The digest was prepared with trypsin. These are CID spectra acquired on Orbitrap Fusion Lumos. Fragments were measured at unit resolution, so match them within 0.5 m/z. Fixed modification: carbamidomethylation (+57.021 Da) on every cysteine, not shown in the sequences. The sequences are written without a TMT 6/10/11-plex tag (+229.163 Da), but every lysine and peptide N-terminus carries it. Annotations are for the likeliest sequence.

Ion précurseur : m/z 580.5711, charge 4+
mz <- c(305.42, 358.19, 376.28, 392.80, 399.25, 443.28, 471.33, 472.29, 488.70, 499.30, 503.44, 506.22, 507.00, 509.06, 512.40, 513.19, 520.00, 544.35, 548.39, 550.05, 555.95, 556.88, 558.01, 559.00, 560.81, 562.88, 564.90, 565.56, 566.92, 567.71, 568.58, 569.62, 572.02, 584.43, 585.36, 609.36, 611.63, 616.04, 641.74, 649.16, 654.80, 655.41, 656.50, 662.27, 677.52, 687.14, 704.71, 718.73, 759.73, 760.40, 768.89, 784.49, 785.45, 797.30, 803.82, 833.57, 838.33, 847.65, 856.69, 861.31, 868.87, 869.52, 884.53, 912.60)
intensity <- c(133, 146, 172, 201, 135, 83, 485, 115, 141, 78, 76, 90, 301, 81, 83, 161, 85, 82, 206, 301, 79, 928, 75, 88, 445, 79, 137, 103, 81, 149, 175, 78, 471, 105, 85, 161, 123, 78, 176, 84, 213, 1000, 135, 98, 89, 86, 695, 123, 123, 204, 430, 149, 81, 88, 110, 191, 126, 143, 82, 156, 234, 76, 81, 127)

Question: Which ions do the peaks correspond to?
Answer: b4 = 655.41 | y13(2+) = 704.71 | b2 = 471.33 | b12(2+) or y14(2+) = 768.89 | y12(2+) or y18(3+) = 654.80 | y5 = 609.36 | b5 = 784.49 | b1 = 358.19 | b4 M+1 = 656.50 | y3 = 399.25 | b6 = 912.60 | b2 M+1 = 472.29 | b3 = 584.43 | y4 = 512.40 | b5 M+1 = 785.45 | y8 or a6 = 884.53 | y15(3+) = 555.95 | y9(2+) = 499.30

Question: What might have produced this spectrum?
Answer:
1) QLLAEQVSSHITSSPLHSR (99%)

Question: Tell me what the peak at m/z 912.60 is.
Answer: The ion b6 accounts for m/z 912.60: the first 6 residues (QLLAEQ), charge 1+.

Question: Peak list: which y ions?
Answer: y3, y4, y5, y9, y13 and y15.

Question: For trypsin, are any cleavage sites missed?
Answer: There are none.

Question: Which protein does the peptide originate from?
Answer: Syntaxin-16 (STX16, O14662), residues 22 to 40.